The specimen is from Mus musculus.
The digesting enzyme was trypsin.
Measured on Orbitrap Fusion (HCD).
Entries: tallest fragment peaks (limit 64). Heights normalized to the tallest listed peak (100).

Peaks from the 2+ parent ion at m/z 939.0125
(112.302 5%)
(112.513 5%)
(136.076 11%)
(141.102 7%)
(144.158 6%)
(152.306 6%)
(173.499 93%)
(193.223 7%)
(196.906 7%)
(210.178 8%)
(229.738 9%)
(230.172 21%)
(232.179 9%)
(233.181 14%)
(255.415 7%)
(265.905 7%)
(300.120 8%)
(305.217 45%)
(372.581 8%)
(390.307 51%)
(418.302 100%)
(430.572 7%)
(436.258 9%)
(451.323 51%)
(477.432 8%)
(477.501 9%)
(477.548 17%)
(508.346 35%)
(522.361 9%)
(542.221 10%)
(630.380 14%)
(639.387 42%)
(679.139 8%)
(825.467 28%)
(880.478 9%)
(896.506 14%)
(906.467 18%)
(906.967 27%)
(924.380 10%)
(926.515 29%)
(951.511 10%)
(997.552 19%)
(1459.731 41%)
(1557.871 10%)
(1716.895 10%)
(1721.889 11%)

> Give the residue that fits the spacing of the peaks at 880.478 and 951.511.
The distance between the peaks is 71.033, which fits the residue mass of alanine (A), 71.037.

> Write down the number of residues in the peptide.
Its length is 11 residues.

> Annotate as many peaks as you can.
b1+ (418.302), a1+ (390.307), y1+ (451.323), cleaved tag (305.217), y3+ (639.387), y10+ (1459.731), y2+ (508.346), y5+ (926.515), y4+ (825.467), y6+ (997.552), b3+ (630.380), imm Y (136.076), b6+ (951.511), b5+ (880.478), internal PDS (300.120)

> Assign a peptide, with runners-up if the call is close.
[TMTpro]-LPDSYATWMGK[TMTpro]
Chance of being right: 99%

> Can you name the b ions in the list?
b1, b3, b5 and b6.

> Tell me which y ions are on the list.
y1, y2, y3, y4, y5, y6 and y10.